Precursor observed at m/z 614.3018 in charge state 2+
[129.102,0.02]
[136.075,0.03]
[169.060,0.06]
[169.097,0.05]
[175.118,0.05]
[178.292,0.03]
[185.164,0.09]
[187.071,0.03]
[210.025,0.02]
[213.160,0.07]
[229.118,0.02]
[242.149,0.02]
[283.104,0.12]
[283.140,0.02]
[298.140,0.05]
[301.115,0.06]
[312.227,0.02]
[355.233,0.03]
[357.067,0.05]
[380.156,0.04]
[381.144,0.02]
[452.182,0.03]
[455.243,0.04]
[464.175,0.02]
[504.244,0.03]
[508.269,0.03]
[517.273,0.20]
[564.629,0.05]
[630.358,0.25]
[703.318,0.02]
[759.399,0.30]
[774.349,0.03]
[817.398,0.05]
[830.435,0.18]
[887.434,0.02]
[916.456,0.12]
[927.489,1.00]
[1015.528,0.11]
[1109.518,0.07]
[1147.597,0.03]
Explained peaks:
ion	m/z
y(1)+ +R	175.118
y(4)+ +NVE	517.273
y(5)+ +I	630.358
y(6)+ +E	759.399
y(7)+ +A	830.435
y(8)+ +P	927.489
b(2)+ +EG	187.071
b(3)+ +N	301.115
y(8)-H2O++	455.243
b(2)-H2O+	169.060
b(3)-H2O+	283.104
b(4)-H2O+	380.156
b(4)-NH3+	381.144
b(5)-NH3+	452.182
int(PA)	169.097
int(VE)	229.118
int(NPA)	283.140
int(PAE)	298.140
Top candidate: EGNPAEINVER
Confidence in the match: confident, 99%
Modifications: none
Chemical formula: C50H82N16O20
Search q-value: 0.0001
Source protein: Serrate RNA effector molecule homolog (Srrt, Q99MR6)

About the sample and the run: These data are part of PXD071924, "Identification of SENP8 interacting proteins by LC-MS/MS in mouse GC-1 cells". The sample was sourced from Mus musculus. The proteins had been digested by trypsin. Acquisition instrument: Orbitrap Fusion Lumos. Charge deconvolution was applied to those fragments whose charge was readable.